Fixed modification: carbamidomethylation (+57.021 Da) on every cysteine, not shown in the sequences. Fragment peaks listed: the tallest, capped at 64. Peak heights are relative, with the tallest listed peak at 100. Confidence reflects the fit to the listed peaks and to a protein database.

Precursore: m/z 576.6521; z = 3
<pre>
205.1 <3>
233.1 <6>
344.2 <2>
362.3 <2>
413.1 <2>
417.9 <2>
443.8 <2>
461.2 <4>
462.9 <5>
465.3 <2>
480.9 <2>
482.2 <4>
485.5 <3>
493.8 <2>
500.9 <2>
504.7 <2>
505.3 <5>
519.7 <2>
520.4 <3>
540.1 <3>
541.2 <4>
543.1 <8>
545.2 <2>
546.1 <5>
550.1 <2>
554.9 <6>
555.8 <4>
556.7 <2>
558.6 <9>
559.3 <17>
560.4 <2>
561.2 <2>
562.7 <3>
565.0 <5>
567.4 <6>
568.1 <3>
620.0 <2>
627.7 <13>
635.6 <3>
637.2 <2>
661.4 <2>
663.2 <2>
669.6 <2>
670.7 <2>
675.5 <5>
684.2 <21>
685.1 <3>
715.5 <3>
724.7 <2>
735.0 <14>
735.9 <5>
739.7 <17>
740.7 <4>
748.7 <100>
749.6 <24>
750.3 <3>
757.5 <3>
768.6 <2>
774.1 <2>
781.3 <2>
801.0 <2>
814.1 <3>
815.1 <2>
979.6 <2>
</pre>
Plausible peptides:
1. TMEINTTHAIVKELK (prob. 0.99)
Molecular formula: C75H130N20O24S; Backbone bonds with an ion: 5 of 14; Protein: Heat shock protein 83 (HSP83, P12861); Precursor neutral mass: 1726.934 Da; Order not fixed by the main ion series: N5-E13, L14-K15
Explained peaks: 748.7 y13++, 684.2 y12++, 739.7 y13-H2O++, 735.0 b13++, 627.7 y11++, 543.1 y14+++, 233.1 b2, 205.1 a2, 814.1 y14++

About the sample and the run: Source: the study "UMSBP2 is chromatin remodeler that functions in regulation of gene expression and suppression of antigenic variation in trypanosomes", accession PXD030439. The sample derives from Trypanosoma brucei. The peptides come from proteins digested with trypsin. Instrument used: LTQ Orbitrap. Fragmentation used: CID. Low-resolution MS/MS; allow 0.5 m/z on fragment masses.